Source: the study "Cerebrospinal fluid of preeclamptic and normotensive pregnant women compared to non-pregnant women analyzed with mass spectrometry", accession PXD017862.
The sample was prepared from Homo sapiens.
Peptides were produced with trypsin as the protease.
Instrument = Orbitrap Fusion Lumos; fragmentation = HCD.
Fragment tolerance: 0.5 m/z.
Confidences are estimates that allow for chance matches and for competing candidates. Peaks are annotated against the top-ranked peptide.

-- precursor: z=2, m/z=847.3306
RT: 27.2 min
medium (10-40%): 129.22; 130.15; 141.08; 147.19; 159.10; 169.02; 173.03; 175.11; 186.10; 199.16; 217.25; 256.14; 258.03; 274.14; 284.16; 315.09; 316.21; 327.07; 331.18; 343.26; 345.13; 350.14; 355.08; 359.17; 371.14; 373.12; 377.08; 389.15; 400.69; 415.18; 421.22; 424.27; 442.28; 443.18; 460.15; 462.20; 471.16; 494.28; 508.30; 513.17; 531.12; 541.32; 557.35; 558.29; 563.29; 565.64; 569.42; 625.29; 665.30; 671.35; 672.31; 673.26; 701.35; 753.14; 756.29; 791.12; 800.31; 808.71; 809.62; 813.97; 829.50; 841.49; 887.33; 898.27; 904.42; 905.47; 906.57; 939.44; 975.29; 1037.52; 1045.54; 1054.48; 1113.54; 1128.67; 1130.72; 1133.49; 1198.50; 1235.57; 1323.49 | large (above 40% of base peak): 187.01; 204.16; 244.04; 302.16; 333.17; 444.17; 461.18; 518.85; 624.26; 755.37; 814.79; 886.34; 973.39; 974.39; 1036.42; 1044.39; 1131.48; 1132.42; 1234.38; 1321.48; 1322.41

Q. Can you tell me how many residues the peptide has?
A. It contains 16 residues.

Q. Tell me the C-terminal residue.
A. Lysine (K)

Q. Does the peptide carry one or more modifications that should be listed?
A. No, none.

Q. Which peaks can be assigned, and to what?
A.
147.19 → y1 +K
204.16 → y2 +G
333.17 → y3 +E
461.18 → y4 +Q
624.26 → y5 +Y
755.37 → y6 +M
886.34 → y7 +M
973.39 → y8 +S
1044.39 → y9 +A
1131.48 → y10 +S
1234.38 → y11 +C
1321.48 → y12 +S
187.01 → b2 +AD
244.04 → b3 +G
373.12 → b4 +E
460.15 → b5 +S
563.29 → b6 +C
186.10 → y2-H2O
169.02 → b2-H2O
355.08 → b4-H2O
159.10 → a2
345.13 → a4
462.20 → y4 M+1
625.29 → y5 M+1
756.29 → y6 M+1
887.33 → y7 M+1
974.39 → y8 M+1
1045.54 → y9 M+1
1132.42 → y10 M+1
1235.57 → y11 M+1
1322.41 → y12 M+1

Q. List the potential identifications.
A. ADGESCSASMMYQEGK (99%)

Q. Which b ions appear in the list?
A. b2, b3, b4, b5 and b6.